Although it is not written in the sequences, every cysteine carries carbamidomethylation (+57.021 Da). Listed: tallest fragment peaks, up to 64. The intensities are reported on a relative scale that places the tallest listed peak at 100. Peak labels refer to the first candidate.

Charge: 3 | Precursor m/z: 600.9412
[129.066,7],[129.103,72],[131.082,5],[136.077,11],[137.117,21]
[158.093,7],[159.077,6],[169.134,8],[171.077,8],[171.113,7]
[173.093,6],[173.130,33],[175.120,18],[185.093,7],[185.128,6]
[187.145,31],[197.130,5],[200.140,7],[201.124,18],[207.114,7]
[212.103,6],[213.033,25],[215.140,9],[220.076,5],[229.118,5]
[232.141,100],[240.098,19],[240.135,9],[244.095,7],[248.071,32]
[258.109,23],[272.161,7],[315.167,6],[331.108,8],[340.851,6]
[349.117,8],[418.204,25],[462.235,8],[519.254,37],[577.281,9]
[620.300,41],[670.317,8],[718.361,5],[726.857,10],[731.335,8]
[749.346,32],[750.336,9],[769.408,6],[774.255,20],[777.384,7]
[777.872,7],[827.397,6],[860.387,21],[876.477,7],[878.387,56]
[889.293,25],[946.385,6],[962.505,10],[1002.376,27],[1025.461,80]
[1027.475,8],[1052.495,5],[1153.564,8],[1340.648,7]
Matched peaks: 175.12: y1, 232.14: y2, 418.20: y4, 519.25: y5, 620.30: y6, 749.35: y7, 878.39: y8, 1025.46: y9, 1153.56: y10, 577.28: y10++, 670.32: y12++, 726.86: y13++, 777.38: y14++, 248.07: b2, 349.12: b3, 158.09: y1-NH3, 731.34: y7-H2O, 860.39: y8-H2O, 331.11: b3-H2O, 220.08: a2, 171.11: int. LG, 173.09: int. TA, 187.15: int. TL-CO, 197.13: int. TL-H2O, 215.14: int. TL, 244.10: int. ADG, 272.16: int. TLG, 315.17: int. GEK, 462.24: int. GEKF
Possible peptides:
* SCTLGEKFEETTADGR (99%)
Monoisotopic mass: 1799.7996 Da | Explained intensity: 57% | Cleavages seen: 12 of 15 | Protein: Fatty acid-binding protein 5 (FABP5, Q01469) | Protein positions: 66-81

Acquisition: The sample analysed here came from Homo sapiens. The sample: material: cultured colon cancer cells; method: Q Exactive LC-MS/MS. Fragmentation = HCD.